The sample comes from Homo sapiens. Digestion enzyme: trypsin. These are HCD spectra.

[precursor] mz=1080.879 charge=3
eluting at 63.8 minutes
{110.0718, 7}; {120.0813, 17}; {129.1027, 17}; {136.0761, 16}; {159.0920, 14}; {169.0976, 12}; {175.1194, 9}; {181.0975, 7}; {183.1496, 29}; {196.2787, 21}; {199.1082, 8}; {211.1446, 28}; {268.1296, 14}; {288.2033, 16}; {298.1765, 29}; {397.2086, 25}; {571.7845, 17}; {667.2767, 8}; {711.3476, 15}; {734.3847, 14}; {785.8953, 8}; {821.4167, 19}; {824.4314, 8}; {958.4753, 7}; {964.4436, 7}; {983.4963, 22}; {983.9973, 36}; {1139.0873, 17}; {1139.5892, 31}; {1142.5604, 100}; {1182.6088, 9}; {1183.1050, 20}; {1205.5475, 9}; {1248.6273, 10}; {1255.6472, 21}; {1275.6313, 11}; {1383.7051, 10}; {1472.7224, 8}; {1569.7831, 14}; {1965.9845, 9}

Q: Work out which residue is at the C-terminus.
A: Arginine (R).

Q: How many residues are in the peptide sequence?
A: Residue count: 29.

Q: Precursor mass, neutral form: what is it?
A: The calculation (m/z − 1.00728) × 3 returns 3239.615 Da.

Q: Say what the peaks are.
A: 175.1194 y1 | 288.2033 y2 | 734.3847 y6 | 821.4167 y7 | 958.4753 y8 | 1142.5604 y10 | 571.7845 y10++ | 1255.6472 y11 | 1383.7051 y12 | 1569.7831 y13 | 1965.9845 y17 | 983.4963 y17++ | 1139.0873 y20++ | 1182.6088 y21++ | 211.1446 b2 | 298.1765 b3 | 964.4436 b9 | 1275.6313 b12 | 183.1496 a2 | 169.0976 internal PA | 181.0975 internal PT-H2O | 199.1082 internal PT | 397.2086 internal PALD | 667.2767 internal PTSYMS | 711.3476 internal PALDWQ | 110.0718 imm. H | 136.0761 imm. Y | 159.0920 imm. W | 983.9973 y17++ M+1 | 1139.5892 y20++ M+1 | 1183.1050 y21++ M+1

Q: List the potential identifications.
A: PLSPTSYMSPTLPALDWQLPSHSGPYELR [0.99]

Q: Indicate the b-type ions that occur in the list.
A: b2, b3, b9 and b12.

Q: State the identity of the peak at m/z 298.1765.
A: At m/z 298.1765 the ion is b3, which denotes the first 3 residues (PLS), charge 1+.

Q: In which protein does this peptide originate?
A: Nuclear factor of activated T-cells, cytoplasmic 1 (NFATC1, O95644), residues 401 to 429.

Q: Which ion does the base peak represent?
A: It is y10 at m/z 1142.5604: the last 10 residues (PSHSGPYELR), charge 1+.